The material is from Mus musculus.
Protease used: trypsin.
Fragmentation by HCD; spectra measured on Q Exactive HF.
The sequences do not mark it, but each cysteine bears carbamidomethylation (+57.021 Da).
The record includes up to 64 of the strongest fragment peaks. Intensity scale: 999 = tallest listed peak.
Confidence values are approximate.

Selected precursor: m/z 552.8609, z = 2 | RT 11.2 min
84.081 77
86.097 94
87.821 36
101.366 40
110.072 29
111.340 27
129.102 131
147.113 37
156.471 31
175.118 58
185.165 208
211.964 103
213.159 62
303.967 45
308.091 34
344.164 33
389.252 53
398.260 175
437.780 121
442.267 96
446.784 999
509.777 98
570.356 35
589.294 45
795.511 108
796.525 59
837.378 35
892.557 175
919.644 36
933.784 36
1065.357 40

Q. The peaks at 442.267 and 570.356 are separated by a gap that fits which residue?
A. Subtraction gives 128.089, which matches the residue mass of lysine (K) (128.095).

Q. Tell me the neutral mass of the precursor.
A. Take the m/z, subtract 1.00728, multiply what remains by 2, and you get 1103.707 Da.

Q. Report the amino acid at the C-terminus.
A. Lysine [K].

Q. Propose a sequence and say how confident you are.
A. VIPPKKPPTK (confidence 99%)

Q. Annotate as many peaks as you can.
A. {"147.113": "y1+", "442.267": "y4+", "570.356": "y5+", "795.511": "y7+", "398.260": "y7++", "892.557": "y8+", "446.784": "y8++", "213.159": "b2+", "129.102": "y1-H2O+", "437.780": "y8-H2O++", "389.252": "b4-H2O+", "185.165": "a2+", "84.081": "imm K-NH3", "86.097": "imm L/I"}

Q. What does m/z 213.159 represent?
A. m/z 213.159 corresponds to b2+, i.e. the first 2 residues (VI), charge 1+.

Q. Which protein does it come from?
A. Titin (Ttn, A2ASS6), residues 11384 to 11393.

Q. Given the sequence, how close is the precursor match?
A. Calculated m/z: 552.8606; error: +0.5 ppm.

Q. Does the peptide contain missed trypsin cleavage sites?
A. 1 found, after K5.